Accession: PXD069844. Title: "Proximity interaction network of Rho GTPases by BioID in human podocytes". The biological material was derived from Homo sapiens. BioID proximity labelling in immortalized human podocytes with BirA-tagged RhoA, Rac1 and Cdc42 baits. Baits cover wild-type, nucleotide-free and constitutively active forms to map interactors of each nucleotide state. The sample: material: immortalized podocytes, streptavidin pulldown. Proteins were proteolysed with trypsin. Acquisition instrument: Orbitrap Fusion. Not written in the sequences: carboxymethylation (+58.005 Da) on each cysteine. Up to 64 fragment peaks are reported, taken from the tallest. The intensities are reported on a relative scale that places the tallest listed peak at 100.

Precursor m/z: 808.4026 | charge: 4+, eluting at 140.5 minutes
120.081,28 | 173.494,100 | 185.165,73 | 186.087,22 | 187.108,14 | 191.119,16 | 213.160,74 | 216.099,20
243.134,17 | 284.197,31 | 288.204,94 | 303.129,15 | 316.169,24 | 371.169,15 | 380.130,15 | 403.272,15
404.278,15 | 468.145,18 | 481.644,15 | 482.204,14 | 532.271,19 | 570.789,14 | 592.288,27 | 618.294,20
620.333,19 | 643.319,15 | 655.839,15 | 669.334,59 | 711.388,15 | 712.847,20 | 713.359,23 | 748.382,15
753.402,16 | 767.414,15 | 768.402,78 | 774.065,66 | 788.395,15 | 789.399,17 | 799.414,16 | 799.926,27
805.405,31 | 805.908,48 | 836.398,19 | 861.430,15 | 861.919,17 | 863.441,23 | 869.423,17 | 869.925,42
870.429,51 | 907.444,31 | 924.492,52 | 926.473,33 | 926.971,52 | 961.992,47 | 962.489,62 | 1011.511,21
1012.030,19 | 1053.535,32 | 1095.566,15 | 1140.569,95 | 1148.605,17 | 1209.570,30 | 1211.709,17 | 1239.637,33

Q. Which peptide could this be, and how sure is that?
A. LVAFCPFASSQVALENANAVSEGVVHEDLR
How sure: 99%

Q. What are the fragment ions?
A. 288.20 y_2 | 532.27 y_4 | 669.33 y_5 | 768.40 y_6 | 924.49 y_8 | 1053.54 y_9 | 1140.57 y_10 | 570.79 y_10++ | 1239.64 y_11 | 655.84 y_12++ | 748.38 y_14++ | 805.41 y_15++ | 869.93 y_16++ | 926.47 y_17++ | 961.99 y_18++ | 1011.51 y_19++ | 213.16 b_2 | 284.20 b_3 | 592.29 b_5 | 836.40 b_7 | 907.44 b_8 | 1209.57 b_11 | 185.17 a_2 | 186.09 internal NA | 187.11 internal VS | 216.10 internal SQ | 243.13 internal LE | 303.13 internal SSQ | 316.17 internal PFA | 371.17 internal NANA | 380.13 internal AFC | 618.29 internal PFASSQ | 120.08 imm F | 805.91 y_15++ isotope | 870.43 y_16++ isotope | 926.97 y_17++ isotope | 962.49 y_18++ isotope

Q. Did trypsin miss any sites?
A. Zero.

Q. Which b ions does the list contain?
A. b2, b3, b5, b7, b8 and b11.

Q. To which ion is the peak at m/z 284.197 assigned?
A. The signal at m/z 284.197 corresponds to b_3, namely the first 3 residues (LVA), charge 1+.